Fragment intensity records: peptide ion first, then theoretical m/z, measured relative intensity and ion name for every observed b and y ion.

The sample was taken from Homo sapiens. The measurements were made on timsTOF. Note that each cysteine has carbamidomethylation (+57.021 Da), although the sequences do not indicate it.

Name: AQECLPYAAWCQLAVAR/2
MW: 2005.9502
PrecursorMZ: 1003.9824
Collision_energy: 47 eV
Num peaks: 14
329.146 477 b3
345.224 812 y3
416.262 999 y4
489.176 392 b4
602.260 431 b5
657.404 131 y6
817.435 340 y7
933.413 324 b8
1003.514 534 y8
1004.451 148 b9
1074.551 403 y9
1145.588 471 y10
1190.530 136 b10
1405.704 556 y12

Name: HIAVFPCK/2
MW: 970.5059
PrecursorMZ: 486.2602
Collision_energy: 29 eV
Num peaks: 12
251.150 291 b2
307.143 414 y2
322.187 402 b3
404.196 975 y3
421.256 397 b4
551.265 474 y4
568.324 999 b5
650.333 118 y5
665.377 234 b6
721.370 460 y6
825.408 195 b7
834.454 231 y7

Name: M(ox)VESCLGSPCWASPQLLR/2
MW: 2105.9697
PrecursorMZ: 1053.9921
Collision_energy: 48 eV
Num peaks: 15
247.111 374 b2
376.154 458 b3
401.287 69 y3
463.186 275 b4
529.346 739 y4
626.398 602 y5
713.430 999 y6
736.300 663 b6
784.468 420 y7
793.322 442 b7
880.354 724 b8
970.547 625 y8
1227.630 488 y10
1314.662 389 y11
1371.684 92 y12

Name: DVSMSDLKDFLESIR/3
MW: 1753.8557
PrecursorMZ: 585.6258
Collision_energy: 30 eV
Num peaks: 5
661.851 736 y11 2+
764.430 981 y6
770.887 454 y13 2+
879.457 708 y7
1007.552 999 y8

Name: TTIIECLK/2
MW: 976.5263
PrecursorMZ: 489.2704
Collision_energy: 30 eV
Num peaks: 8
203.103 243 b2
260.197 452 y2
420.228 371 y3
549.270 542 y4
558.313 314 b5
662.354 999 y5
775.438 480 y6
876.486 266 y7

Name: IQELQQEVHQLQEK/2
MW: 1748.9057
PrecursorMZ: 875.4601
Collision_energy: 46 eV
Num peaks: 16
371.193 999 b3
404.214 795 y3
484.277 979 b4
517.298 724 y4
612.335 530 b5
645.357 662 y5
740.394 224 b6
782.416 398 y6
869.436 357 b7
881.484 285 y7
968.505 612 b8
1010.527 428 y8
1105.564 591 b9
1138.585 459 y9
1233.622 479 b10
1266.644 693 y10